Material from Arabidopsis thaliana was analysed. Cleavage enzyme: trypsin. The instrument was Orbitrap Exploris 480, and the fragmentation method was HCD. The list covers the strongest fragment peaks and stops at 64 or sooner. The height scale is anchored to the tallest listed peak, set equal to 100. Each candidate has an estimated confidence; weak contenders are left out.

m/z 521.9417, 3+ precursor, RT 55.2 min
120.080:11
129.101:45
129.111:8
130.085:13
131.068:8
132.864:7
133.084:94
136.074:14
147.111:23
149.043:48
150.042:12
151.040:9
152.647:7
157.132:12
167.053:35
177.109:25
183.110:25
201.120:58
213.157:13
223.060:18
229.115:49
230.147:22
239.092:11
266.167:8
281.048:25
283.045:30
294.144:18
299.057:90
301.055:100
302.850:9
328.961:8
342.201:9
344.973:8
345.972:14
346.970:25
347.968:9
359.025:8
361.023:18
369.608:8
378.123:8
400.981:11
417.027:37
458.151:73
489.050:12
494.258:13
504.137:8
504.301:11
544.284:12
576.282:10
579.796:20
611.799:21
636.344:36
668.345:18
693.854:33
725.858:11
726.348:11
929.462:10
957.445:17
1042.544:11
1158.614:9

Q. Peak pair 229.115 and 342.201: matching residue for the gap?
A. The gap is 113.086, which matches leucine or isoleucine (L/I), residue mass 113.084.

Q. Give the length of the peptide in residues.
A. It contains 14 residues.

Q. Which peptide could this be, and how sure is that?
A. LDLAGRDLTDSLM[+15.9949]K
Assignment confidence: confident

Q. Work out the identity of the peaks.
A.
m/z 147.111: y1
m/z 294.144: y2
m/z 494.258: y4
m/z 576.282: y10++
m/z 611.799: y11++
m/z 668.345: y12++
m/z 725.858: y13++
m/z 229.115: b2
m/z 342.201: b3
m/z 129.101: y1-H2O
m/z 130.085: y1-NH3
m/z 230.147: y2-CH4SO
m/z 544.284: y10-CH4SO++
m/z 636.344: y12-CH4SO++
m/z 693.854: y13-CH4SO++
m/z 201.120: a2
m/z 129.111: imm(R)

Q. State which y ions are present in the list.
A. y1, y2, y4, y10, y11, y12 and y13.

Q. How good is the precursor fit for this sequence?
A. Using the theoretical m/z of 521.9397, one obtains an error of +3.7 ppm.

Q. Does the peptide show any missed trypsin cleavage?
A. 1 left uncut: after R6.